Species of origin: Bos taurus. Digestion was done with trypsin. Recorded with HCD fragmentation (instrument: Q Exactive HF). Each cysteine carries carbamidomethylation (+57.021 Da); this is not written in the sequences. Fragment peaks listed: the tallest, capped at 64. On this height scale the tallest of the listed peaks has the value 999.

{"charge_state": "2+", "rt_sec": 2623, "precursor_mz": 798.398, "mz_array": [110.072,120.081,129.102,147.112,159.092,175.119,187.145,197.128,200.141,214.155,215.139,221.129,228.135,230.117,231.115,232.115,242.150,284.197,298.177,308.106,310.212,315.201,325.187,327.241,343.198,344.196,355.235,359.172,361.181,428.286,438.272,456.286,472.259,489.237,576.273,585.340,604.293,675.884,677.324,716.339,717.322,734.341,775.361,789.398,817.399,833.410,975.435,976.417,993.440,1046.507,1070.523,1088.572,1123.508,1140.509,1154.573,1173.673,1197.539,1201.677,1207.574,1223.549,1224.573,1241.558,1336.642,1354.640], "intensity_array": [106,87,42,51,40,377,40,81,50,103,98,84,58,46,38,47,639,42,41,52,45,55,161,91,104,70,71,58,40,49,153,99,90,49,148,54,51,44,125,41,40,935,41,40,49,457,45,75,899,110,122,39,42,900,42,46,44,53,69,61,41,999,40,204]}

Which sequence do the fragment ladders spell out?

A neutral mass of 1594.781 Da follows from the precursor at m/z 798.398 with charge 2+.

y ions, from the C-terminus, starting at water plus a proton (19.018):
y1 175.119: +156.101 = R
y(n) 361.181: +186.062 = possibly W, or A + D, or E + G (order not shown)
y(n) 489.237: +128.056 = Q
y(n) 576.273: +87.036 = S
y(n) 677.324: +101.051 = T
y(n) 734.341: +57.017 = G
y(n) 833.410: +99.069 = V
y(n) 993.440: +160.030 = C(+57.02)
y(n) 1140.509: +147.069 = F
y(n) 1241.558: +101.049 = T
y(n) 1354.640: +113.082 = L/I
Final y -> MH+: 241.15 = possibly L/I + Q (order not shown)

b fragments, read from the N-terminus, starting with one proton (1.007):
b(n) 242.150: +241.143 = possibly L/I + Q (order not shown)
b(n) 355.235: +113.085 = L/I
b(n) 456.286: +101.051 = T

What the steps support is {241.143}LTFCVGTSQ{186.062}R; they leave the rest open. L = Leu or Ile.

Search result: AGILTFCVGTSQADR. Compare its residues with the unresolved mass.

AGI accounts for the 241.143 gap (calc. 241.143).
AD accounts for the 186.062 gap (calc. 186.064).
The peptide's calculated mass is 1594.777 Da.

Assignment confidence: 0.99
Matched peaks: 175.12: y1, 361.18: y3, 489.24: y4, 576.27: y5, 677.32: y6, 734.34: y7, 833.41: y8, 993.44: y9, 1140.51: y10, 1241.56: y11, 1354.64: y12, 242.15: b3, 355.24: b4, 456.29: b5, 717.32: y7-NH3, 975.44: y9-H2O, 976.42: y9-NH3, 1223.55: y11-H2O, 1336.64: y12-H2O, 438.27: b5-H2O, 585.34: b6-H2O, 214.16: a3, 327.24: a4, 428.29: a5, 789.40: prec-H2O 2+, 187.15: internal LT-CO, 197.13: internal LT-H2O, 215.14: internal LT, 284.20: internal GIL, 308.11: internal FC, 120.08: F immonium